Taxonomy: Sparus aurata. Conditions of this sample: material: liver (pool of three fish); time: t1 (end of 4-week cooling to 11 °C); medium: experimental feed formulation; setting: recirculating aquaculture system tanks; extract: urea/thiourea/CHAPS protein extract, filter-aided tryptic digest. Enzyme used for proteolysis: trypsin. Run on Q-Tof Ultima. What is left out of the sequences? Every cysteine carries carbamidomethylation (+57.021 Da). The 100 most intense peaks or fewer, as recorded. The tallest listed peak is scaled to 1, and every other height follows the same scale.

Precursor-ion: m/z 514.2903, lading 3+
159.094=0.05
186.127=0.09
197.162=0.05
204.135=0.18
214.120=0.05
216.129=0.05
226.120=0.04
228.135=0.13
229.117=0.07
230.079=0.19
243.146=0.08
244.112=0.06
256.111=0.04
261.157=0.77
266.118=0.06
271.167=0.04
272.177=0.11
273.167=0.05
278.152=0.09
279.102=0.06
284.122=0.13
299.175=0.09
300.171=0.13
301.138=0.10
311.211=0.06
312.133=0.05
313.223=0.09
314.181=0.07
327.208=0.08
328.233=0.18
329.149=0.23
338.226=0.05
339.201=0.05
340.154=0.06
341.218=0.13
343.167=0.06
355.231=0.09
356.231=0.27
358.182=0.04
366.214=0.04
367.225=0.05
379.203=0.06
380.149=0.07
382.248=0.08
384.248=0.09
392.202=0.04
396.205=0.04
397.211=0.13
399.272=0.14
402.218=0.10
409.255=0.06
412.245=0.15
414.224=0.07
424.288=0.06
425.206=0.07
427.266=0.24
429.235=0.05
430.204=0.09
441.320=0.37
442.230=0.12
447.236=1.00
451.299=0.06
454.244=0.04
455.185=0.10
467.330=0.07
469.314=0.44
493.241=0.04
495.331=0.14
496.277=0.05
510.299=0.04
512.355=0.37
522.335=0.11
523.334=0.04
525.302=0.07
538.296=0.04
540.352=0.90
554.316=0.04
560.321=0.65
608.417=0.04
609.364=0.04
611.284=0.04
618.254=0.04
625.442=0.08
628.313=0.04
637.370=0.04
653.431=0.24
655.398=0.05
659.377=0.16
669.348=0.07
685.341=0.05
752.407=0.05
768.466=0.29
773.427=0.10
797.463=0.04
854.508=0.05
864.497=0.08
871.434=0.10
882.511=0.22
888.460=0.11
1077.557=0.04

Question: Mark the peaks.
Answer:
204.135,y2
261.157,y3
447.236,y4
560.321,y5
773.427,y7
888.460,y8
186.127,b2
243.146,b3
356.231,b4
469.314,b5
540.352,b6
653.431,b7
768.466,b8
882.511,b9
430.204,y4-NH3
871.434,y8-NH3
226.120,b3-NH3
338.226,b4-H2O
339.201,b4-NH3
451.299,b5-H2O
522.335,b6-H2O
864.497,b9-H2O
328.233,a4
441.320,a5
512.355,a6
625.442,a7
854.508,a9
214.120,internal-NV
228.135,internal-GGL
229.117,internal-ID
230.079,internal-DN
272.177,internal-LW-CO
300.171,internal-LW
329.149,internal-DNV
341.218,internal-GGLI
442.230,internal-IDNV
159.094,imm W
523.334,b6-H2O+i

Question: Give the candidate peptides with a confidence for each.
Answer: KGGLIAIDNVLWGGK
ID confidence: 0.99

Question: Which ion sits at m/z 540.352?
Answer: m/z 540.352 is labelled b6, which refers to the first 6 residues (KGGLIA), charge 1+.